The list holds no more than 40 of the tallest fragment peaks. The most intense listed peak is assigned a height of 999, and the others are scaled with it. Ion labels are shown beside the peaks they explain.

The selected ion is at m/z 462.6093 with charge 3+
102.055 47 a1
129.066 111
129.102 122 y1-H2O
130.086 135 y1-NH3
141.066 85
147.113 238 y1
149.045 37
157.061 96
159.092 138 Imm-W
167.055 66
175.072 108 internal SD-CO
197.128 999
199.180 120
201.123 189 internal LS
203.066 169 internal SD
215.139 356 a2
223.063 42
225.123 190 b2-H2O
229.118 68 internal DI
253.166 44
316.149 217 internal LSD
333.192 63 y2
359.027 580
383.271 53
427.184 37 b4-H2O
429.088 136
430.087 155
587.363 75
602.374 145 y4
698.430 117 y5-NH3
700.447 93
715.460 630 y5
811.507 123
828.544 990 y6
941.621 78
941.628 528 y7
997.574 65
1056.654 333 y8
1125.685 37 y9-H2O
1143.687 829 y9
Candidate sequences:
- ELSDIILRLWK [confident]
Mass error: -1.3 ppm
Share of listed intensity explained: 66%
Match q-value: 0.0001
Taxon: Danio rerio
Precursor neutral mass: 1384.806 Da
Stretches of unproven order: E1-L2, R8-L9

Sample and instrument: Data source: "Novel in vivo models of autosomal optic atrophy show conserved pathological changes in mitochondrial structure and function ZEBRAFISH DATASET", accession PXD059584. The sample material stems from Danio rerio. Sample details: material: larval heads. Enzyme: trypsin. Spectra from Q Exactive. The software merged each recognised isotope cluster into one peak at charge 1.